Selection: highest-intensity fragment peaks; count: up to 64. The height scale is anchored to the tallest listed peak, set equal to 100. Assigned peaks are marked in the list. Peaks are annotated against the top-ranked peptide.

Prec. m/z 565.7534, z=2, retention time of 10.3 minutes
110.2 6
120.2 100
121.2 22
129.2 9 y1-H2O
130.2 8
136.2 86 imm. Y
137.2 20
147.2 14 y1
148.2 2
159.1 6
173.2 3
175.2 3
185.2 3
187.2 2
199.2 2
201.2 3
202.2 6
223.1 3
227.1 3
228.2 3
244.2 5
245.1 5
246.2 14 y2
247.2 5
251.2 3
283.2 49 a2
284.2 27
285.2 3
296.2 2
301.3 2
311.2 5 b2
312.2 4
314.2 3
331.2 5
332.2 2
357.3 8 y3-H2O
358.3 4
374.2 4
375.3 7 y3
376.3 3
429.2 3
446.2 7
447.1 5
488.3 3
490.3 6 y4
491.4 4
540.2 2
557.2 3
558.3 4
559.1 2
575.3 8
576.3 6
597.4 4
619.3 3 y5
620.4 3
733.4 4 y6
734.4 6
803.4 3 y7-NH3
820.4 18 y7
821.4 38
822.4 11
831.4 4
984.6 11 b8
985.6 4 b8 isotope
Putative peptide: FYSNEDEVK (0.99)
Mods: none
Monoisotopic mass: 1129.4928 Da
Mass error: -0.5 ppm
Intensity explained: 38%
From protein: Elongation factor 1-gamma (551211, A0A7M7IHB7)
Taxon: Apis mellifera
Precursor neutral mass: 1129.492 Da

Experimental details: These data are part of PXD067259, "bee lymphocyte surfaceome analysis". Source organism: Apis mellifera. Experimental condition: material: hemocytes; extract: cell-surface tryptic shaving peptides. Peptides were produced with trypsin as the protease. Data were collected with HCD fragmentation on Orbitrap Exploris 240. Fragment m/z values are accurate only to about 0.5.